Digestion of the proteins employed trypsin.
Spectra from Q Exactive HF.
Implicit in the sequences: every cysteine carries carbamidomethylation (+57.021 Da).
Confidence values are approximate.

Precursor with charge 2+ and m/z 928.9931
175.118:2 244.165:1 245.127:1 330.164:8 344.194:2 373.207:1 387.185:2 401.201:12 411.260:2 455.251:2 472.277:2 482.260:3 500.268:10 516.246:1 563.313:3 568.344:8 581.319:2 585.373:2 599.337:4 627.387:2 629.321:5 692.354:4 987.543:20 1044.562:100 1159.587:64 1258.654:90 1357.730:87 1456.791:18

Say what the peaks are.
{"175.118": "y1", "330.164": "b3", "373.207": "a4", "401.201": "b4", "472.277": "a5", "482.260": "b5-H2O", "500.268": "b5", "563.313": "y5", "599.337": "b6", "692.354": "y6", "987.543": "y9", "1044.562": "y10", "1159.587": "y11", "1258.654": "y12", "1357.730": "y13", "1456.791": "y14"}

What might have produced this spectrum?
TDLAVVVDGPVVESTISR (prob. 0.99)

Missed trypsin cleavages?
Zero missed sites.

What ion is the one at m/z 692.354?
m/z 692.354: y6, the last 6 residues (ESTISR), charge 1+.

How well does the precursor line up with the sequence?
Error -9.4 ppm vs. calculated m/z 929.0018.